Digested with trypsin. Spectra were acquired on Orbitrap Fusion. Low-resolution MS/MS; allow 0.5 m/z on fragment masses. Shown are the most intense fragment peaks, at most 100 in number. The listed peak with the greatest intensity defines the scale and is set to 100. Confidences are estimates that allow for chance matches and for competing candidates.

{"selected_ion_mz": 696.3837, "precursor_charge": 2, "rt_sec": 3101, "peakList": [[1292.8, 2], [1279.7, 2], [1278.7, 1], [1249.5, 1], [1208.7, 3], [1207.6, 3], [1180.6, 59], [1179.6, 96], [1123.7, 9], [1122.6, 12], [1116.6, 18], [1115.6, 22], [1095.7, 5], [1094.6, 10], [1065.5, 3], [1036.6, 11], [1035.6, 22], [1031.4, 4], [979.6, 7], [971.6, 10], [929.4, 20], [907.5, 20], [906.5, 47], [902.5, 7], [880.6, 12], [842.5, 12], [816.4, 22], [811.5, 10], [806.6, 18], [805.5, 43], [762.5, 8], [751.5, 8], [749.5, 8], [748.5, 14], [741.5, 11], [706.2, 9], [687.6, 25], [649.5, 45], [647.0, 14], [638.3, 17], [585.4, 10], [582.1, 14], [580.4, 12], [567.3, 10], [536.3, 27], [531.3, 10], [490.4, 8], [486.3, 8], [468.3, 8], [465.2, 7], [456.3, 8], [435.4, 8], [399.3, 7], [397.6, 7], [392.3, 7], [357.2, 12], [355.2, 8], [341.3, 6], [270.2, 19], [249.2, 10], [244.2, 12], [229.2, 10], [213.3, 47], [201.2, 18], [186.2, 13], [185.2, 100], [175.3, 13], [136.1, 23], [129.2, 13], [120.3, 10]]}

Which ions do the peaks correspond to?
y1 175.3 | y3 435.4 | y4 536.3 | y5 649.5 | y6 748.5 | y7 805.5 | y8 906.5 | y9 1035.6 | y10 1122.6 | y11 1179.6 | y12 1292.8 | y12(2+) 647.0 | b2 213.3 | b3 270.2 | b4 357.2 | b5 486.3 | b5-18 468.3 | a2 185.2 | parent-18(2+) 687.6 | y6+i 749.5 | y7+i 806.6 | y8+i 907.5 | y9+i 1036.6 | y10+i 1123.7 | y11+i 1180.6

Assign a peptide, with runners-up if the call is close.
  VIGSETGVITM(ox)LR - confident, 99%